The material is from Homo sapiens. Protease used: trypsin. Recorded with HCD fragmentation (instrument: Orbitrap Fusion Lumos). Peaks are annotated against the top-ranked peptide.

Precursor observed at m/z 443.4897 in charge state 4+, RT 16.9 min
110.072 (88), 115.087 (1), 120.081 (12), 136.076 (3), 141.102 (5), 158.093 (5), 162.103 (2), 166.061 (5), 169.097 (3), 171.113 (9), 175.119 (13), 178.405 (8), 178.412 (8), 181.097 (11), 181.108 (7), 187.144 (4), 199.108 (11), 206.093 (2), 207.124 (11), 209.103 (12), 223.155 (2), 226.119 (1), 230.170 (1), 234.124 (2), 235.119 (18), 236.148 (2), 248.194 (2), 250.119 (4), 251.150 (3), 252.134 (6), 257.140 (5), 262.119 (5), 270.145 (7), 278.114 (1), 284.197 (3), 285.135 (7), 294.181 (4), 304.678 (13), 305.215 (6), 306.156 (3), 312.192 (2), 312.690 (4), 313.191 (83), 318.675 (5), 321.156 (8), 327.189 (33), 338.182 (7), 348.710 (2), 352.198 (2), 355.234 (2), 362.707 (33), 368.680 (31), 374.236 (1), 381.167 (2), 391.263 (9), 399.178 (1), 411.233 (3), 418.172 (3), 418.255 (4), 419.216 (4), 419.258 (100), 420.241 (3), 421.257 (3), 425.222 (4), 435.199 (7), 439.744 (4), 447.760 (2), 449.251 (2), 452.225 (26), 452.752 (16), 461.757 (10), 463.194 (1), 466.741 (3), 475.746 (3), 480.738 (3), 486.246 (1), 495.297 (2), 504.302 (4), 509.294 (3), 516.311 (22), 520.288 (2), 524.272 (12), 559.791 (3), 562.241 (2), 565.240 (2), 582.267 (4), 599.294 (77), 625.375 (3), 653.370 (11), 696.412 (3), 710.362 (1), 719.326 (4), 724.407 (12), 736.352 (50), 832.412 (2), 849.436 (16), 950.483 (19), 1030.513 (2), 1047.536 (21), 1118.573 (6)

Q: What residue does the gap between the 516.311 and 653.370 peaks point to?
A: Peak-to-peak difference 137.059; matches histidine (H), residue mass 137.059.

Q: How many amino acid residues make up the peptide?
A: The peptide has 12 residues.

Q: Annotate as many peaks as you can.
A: 110.072 -> H immonium; 120.081 -> F immonium; 136.076 -> Y immonium; 141.102 -> internal AP-CO; 158.093 -> y1-NH3; 169.097 -> internal AP; 171.113 -> internal PT-CO; 175.119 -> y1; 181.097 -> internal PT-H2O; 181.108 -> internal HA-CO; 199.108 -> internal PT; 207.124 -> internal PH-CO; 209.103 -> internal HA; 223.155 -> internal IH-CO; 234.124 -> internal FN-CO; 235.119 -> internal PH; 250.119 -> internal NY-CO; 251.150 -> internal IH; 252.134 -> internal APT-H2O; 257.140 -> internal HF-CO; 262.119 -> internal FN; 270.145 -> internal APT; 278.114 -> internal NY; 285.135 -> internal HF; 294.181 -> internal PTI-H2O; 305.215 -> intact tag; 306.156 -> internal PHA; 312.192 -> internal PTI; 318.675 -> b3-NH3²⁺; 321.156 -> y2-NH3; 327.189 -> b3²⁺; 338.182 -> y2; 352.198 -> internal TIH; 362.707 -> b4²⁺; 368.680 -> y5²⁺; 391.263 -> a1; 399.178 -> internal HFN; 411.233 -> b5²⁺; 419.216 -> y10³⁺; 419.258 -> b1; 425.222 -> y6²⁺; 435.199 -> y3-NH3; 449.251 -> internal PTIH; 452.225 -> y3; 452.752 -> b6-H2O²⁺; 461.757 -> b6²⁺; 466.741 -> y7-H2O²⁺; 475.746 -> y7²⁺; 509.294 -> b7-H2O²⁺; 516.311 -> b2; 524.272 -> y8²⁺; 559.791 -> y9²⁺; 562.241 -> internal HFNY; 582.267 -> y4-NH3; 599.294 -> y4; 625.375 -> a3; 653.370 -> b3; 696.412 -> a4; 710.362 -> internal PTIHFN; 719.326 -> y5-NH3; 724.407 -> b4; 736.352 -> y5; 832.412 -> y6-NH3; 849.436 -> y6; 950.483 -> y7; 1030.513 -> y8-NH3; 1047.536 -> y8; 1118.573 -> y9

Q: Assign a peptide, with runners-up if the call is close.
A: [TMTpro]-NPHAPTIHFNYR
ID confidence: 0.99

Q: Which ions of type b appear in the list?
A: b1, b2, b3, b4, b5 and b6.

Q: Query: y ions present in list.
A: y1, y2, y3, y4, y5, y6, y7, y8, y9 and y10.

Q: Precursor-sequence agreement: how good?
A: The theoretical m/z is 443.4894, which gives an error of +0.6 ppm.